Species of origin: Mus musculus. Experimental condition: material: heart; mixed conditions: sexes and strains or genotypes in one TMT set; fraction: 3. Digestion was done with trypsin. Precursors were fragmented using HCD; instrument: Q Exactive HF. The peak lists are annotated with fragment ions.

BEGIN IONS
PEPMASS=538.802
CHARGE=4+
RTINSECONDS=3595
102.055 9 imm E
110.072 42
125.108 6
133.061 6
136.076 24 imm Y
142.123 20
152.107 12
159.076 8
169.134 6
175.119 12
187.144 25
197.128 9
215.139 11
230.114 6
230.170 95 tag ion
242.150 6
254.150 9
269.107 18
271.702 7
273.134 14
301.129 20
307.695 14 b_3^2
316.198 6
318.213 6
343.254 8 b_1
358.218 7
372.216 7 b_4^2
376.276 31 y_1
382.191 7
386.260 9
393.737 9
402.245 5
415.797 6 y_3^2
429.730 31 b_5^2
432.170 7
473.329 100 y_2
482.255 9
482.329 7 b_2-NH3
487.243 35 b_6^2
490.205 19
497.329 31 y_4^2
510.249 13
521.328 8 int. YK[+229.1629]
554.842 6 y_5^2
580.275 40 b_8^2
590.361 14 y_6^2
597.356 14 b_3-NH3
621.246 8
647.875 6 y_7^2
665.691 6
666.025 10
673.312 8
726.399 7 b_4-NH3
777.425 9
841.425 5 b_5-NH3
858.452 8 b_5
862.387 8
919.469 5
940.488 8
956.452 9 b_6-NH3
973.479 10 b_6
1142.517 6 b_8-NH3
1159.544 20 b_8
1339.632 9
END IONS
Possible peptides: {"[+229.1629]-LRDEDDADYK[+229.1629]PK[+229.1629]": "very high, 99%"}
Modifications: a TMT 6/10/11-plex tag on the N-terminus, a TMT 6/10/11-plex tag on K10 and a TMT 6/10/11-plex tag on K12
Explained intensity: 58%
Protein: DNA topoisomerase 1 (Top1, Q04750)
Species: Mus musculus
Stretches of unproven order: R2-D3